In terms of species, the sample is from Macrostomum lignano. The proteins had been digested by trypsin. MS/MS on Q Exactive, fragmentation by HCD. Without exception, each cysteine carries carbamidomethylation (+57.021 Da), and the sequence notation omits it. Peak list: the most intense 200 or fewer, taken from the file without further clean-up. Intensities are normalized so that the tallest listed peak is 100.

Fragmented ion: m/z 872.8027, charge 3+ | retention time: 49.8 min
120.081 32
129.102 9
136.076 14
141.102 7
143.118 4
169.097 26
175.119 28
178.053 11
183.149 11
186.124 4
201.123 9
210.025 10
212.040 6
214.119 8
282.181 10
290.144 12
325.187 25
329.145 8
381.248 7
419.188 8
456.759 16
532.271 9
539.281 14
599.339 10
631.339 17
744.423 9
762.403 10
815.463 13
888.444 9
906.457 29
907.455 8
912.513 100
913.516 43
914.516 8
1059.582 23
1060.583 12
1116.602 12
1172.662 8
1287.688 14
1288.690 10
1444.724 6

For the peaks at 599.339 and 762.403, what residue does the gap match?
The peaks are 163.064 apart, matching tyrosine (Y) with residue mass 163.063.

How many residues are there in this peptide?
Peptide length = 23 residues.

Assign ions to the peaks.
120.081 -> immonium F, 136.076 -> immonium Y, 141.102 -> int PA-CO, 169.097 -> int PA, 175.119 -> y1, 186.124 -> int NV-CO, 214.119 -> int NV, 282.181 -> int PAI, 290.144 -> y2, 325.187 -> int PLN, 329.145 -> int NVD, 381.248 -> int PAIV, 419.188 -> y3, 456.759 -> y8^2, 532.271 -> y4, 539.281 -> int PLNVD, 599.339 -> b5, 631.339 -> y5, 744.423 -> y6, 762.403 -> b6, 815.463 -> y7, 888.444 -> b8-H2O, 906.457 -> b8, 907.455 -> b8 iso1, 912.513 -> y8, 913.516 -> y8 iso1, 914.516 -> y8 iso2, 1059.582 -> y9, 1060.583 -> y9 iso1, 1116.602 -> b10, 1172.662 -> y10, 1287.688 -> y11, 1288.690 -> y11 iso1, 1444.724 -> b13

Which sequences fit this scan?
KLEEVYGSPLNVDLFPAIVLEDR (very strong, 99%)

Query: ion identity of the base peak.
Assignment for m/z 912.513: y8, i.e. the last 8 residues (PAIVLEDR), charge 1+.